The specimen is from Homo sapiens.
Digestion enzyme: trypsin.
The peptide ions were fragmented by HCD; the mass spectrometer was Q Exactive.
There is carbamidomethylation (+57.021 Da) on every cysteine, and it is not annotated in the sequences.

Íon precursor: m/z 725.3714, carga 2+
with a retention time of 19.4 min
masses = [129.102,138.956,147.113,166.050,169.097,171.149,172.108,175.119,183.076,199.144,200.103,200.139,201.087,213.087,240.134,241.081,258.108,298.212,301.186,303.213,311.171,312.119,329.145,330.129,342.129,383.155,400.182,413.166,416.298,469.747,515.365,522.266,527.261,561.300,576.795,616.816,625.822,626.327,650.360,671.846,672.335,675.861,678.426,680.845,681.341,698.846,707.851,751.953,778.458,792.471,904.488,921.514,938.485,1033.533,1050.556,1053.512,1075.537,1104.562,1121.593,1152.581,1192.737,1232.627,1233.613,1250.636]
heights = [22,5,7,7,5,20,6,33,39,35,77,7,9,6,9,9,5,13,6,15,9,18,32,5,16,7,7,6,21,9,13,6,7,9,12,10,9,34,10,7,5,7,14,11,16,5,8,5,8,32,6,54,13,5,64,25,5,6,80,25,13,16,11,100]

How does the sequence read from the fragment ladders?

Neutral mass 1448.728 Da (precursor m/z 725.3714, 2+).

With water plus a proton (19.018) as the starting point, the y ladder from the C-terminus reads:
y1 175.119: +156.101 = R
y2 303.213: +128.094 = K
y3 416.298: +113.085 = L/I
y4 515.365: +99.067 = V
y5 678.426: +163.061 = Y
y6 792.471: +114.045 = N
y7 921.514: +129.043 = E
y8 1050.556: +129.042 = E
y9 1121.593: +71.037 = A
y10 1250.636: +129.043 = E
Subtracting the last y ion from MH+: 199.10 = tentatively A + Q, order unknown

From the N-terminus, the b series, with one proton (1.007) as its origin:
b2 200.103: +199.096 = tentatively A + Q, order unknown
b3 329.145: +129.042 = E
b4 400.182: +71.037 = A

Together the steps give [gap 199.096]EAEENYVLKR, with each open stretch written as its mass. Leu and Ile weigh the same, so both are written L.

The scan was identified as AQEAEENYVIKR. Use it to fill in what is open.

199.096 = AQ (calculated 199.096)
Its calculated mass is 1448.726 Da, and the precursor gives 1448.728.

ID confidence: near certain
Labelled peaks: [(172.108, "a(2)"), (175.119, "y(1)"), (183.076, "b(2)-NH3"), (200.103, "b(2)"), (201.087, "internal EA"), (258.108, "internal QE"), (303.213, "y(2)"), (312.119, "b(3)-NH3"), (329.145, "b(3)"), (330.129, "internal EAE"), (383.155, "b(4)-NH3"), (400.182, "b(4)"), (416.298, "y(3)"), (515.365, "y(4)"), (561.300, "y(9)++"), (616.816, "y(10)-H2O++"), (625.822, "y(10)++"), (678.426, "y(5)"), (680.845, "y(11)-H2O++"), (681.341, "y(11)-NH3++"), (792.471, "y(6)"), (904.488, "y(7)-NH3"), (921.514, "y(7)"), (1033.533, "y(8)-NH3"), (1050.556, "y(8)"), (1104.562, "y(9)-NH3"), (1121.593, "y(9)"), (1232.627, "y(10)-H2O"), (1233.613, "y(10)-NH3"), (1250.636, "y(10)")]
Apparently also in the isolation window: VVVVDCKKEAFR/2 at m/z 725.40, with b(2) 199.144, b(3) 298.212, y(4) 522.266, y(5) 650.360, b(6) 672.335, y(6) 778.458, y(7) 938.485, y(8) 1053.512, y(9) 1152.581